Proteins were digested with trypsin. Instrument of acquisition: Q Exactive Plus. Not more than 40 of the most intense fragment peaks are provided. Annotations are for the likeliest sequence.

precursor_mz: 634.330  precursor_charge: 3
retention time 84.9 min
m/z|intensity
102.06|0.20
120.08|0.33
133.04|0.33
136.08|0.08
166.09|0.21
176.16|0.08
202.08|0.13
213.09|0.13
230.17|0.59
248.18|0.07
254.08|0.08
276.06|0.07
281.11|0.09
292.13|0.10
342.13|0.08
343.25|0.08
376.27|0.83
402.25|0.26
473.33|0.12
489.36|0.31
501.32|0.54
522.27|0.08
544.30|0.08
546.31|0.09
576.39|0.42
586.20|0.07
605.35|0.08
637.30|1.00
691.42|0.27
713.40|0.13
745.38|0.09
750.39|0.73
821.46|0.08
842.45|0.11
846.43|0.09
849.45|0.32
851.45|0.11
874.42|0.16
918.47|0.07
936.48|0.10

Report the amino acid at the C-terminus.
Lysine (K).

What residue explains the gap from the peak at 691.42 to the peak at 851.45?
The two peaks differ by 160.03; this matches cysteine (C) with carbamidomethylation, residue mass 160.03.

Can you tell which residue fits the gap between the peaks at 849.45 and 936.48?
The distance between the peaks is 87.03, which fits the residue mass of serine (S), 87.03.

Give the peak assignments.
637.30 -> b3+, 376.27 -> y1+, 750.39 -> b4+, 230.17 -> cleaved tag, 576.39 -> y3+, 133.04 -> imm(C(cam)), 849.45 -> b5+, 489.36 -> y2+, 691.42 -> y4+, 102.06 -> imm(E), 202.08 -> int SN, 851.45 -> y5+, 936.48 -> b6+, 136.08 -> imm(Y), 821.46 -> a5+, 522.27 -> b2+, 918.47 -> b6-H2O+, 276.06 -> int C[Carbamidomethyl]D

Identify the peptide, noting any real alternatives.
[TMT6plex]-YEDLVSNC[Carbamidomethyl]DSLK[TMT6plex]
Confidence in the match: 0.99